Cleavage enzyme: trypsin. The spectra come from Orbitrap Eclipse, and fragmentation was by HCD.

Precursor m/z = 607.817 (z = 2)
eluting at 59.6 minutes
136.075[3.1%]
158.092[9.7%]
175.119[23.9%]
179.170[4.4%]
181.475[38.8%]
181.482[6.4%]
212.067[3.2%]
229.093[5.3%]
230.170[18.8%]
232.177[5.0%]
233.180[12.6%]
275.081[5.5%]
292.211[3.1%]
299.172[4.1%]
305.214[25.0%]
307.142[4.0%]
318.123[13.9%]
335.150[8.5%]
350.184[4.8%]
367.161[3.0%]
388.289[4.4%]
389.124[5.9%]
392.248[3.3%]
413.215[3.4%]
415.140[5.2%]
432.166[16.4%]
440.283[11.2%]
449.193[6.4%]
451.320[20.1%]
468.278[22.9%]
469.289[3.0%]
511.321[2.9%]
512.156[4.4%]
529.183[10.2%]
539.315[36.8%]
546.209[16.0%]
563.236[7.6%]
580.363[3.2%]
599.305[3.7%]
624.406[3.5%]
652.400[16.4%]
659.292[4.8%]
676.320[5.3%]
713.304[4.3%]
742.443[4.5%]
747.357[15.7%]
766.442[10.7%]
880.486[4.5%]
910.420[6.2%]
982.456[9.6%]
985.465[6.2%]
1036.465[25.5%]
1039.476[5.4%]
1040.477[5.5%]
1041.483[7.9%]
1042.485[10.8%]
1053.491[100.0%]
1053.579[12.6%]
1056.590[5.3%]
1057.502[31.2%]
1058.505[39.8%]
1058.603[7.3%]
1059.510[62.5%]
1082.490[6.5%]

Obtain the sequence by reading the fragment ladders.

The precursor at m/z 607.817 with charge 2+ has a neutral mass of 1213.619 Da.

y series, read from the C-terminus, beginning at water plus a proton (19.018):
y1 175.119: +156.101 = R
y2 335.150: +160.031 = C(+57.02)
y3 449.193: +114.043 = N
y4 563.236: +114.043 = N
y5 676.320: +113.084 = L/I
y6 747.357: +71.037 = A
The gap from the last y ion to the whole peptide (MH+) is 467.27, which corresponds to Y with the terminal +304.21

b ladder (N-terminus first), start = proton (1.007):
b1 468.278: +467.271 = Y with the terminal +304.21
b2 539.315: +71.037 = A
b3 652.400: +113.085 = L/I
b4 766.442: +114.042 = N
b5 880.486: +114.044 = N
Between the last b ion and the whole peptide (MH+ - H2O): 316.13 = a gap (could be C(+57.02) + R, in either order)

Record: peptide [+304.2071]-YAINNC[+57.0215]R, matched; mass 1213.620 Da, calculated. The mass differences alone cannot distinguish L from I.

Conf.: confident, 99%
Interpreted peaks: [(175.119, "y1 +R"), (335.150, "y2 +C[+57.0215]"), (449.193, "y3 +N"), (563.236, "y4 +N"), (676.320, "y5 +I"), (747.357, "y6 +A"), (468.278, "b1 +[+304.2071]-Y"), (539.315, "b2 +A"), (652.400, "b3 +I"), (766.442, "b4 +N"), (880.486, "b5 +N"), (158.092, "y1-NH3"), (318.123, "y2-NH3"), (432.166, "y3-NH3"), (546.209, "y4-NH3"), (659.292, "y5-NH3"), (440.283, "a1"), (511.321, "a2"), (624.406, "a3"), (599.305, "parent-NH3²⁺"), (299.172, "internal AIN"), (389.124, "internal NNC[+57.0215]"), (413.215, "internal AINN"), (136.075, "imm(Y)"), (305.214, "tag ion")]